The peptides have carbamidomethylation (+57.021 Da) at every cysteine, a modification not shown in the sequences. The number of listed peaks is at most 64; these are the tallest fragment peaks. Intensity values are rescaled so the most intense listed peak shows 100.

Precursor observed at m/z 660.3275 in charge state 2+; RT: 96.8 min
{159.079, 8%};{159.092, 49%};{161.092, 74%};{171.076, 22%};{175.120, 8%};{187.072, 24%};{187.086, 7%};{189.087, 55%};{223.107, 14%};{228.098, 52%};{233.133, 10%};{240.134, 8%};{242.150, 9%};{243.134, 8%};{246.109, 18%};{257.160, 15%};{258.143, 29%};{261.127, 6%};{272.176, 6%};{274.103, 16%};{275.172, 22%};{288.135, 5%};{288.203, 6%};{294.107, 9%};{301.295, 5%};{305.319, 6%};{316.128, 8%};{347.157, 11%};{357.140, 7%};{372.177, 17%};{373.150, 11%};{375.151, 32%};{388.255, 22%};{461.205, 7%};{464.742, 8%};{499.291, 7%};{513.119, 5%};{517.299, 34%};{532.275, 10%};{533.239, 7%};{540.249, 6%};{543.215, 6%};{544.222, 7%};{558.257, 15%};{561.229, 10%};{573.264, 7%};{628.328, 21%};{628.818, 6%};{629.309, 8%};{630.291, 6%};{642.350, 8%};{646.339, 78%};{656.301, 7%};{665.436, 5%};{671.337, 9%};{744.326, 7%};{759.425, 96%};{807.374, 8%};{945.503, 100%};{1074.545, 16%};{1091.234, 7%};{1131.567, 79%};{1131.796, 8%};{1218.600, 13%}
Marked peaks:
159.092,imm(W)
161.092,a2
171.076,b2-H2O
187.072,int GE
189.087,b2
228.098,b3-H2O
242.150,int IQ
243.134,int LE
246.109,b3
257.160,y2-H2O
258.143,y2-NH3
274.103,int SGE
275.172,y2
288.135,int EW-CO
316.128,int EW
347.157,a4
357.140,b4-H2O
372.177,int LEE
373.150,int GEW
375.151,b4
388.255,y3
464.742,y7-NH3 2+
499.291,y4-H2O
517.299,y4
533.239,a5
543.215,b5-H2O
558.257,int EWLE
561.229,b5
628.328,y5-H2O
629.309,y5-NH3
646.339,y5
656.301,b6-H2O
759.425,y6
945.503,y7
1074.545,y8
1131.567,y9
1218.600,y10
Proposed peptide: TSGEWLEEIQK 99%
Mods: none; Elemental formula: C58H90N14O21; Calculated monoisotopic mass: 1318.6405 Da; Mass error: -0.0 ppm; Explained intensity: 84%; Bonds covered: 9 of 10; Observed mass: 1318.640 Da; Order not fixed by the main ion series: Q10-K11

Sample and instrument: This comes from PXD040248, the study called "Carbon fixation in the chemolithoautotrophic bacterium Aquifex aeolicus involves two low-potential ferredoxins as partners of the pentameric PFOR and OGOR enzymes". Organism: Aquifex aeolicus. The peptides result from digestion with trypsin. Fragmentation by HCD; spectra measured on Q Exactive.